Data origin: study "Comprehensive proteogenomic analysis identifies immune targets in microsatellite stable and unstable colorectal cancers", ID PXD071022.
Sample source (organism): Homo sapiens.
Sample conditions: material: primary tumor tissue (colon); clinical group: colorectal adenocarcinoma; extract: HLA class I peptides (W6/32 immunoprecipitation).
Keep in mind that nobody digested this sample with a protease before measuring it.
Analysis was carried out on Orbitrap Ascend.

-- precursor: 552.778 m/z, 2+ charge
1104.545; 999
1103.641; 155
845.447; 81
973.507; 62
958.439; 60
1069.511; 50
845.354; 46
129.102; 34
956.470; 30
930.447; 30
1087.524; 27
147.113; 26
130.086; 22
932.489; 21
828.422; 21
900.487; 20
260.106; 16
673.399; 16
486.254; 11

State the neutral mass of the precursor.
Subtract 1.00728 from the m/z and multiply the result by 2: 1103.541 Da.

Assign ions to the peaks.
129.102: y1-H2O+
130.086: y1-NH3+
147.113: y1+
260.106: b2+
673.399: y5+
828.422: y7-NH3+
845.354: b7+
845.447: y7+
930.447: a8+
958.439: b8+
973.507: y8+
1104.545: precursor+

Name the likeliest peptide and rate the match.
MQGDREQLK [0.99]

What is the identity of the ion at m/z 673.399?
The annotation at m/z 673.399 is y5+, which stands for the last 5 residues (REQLK), charge 1+.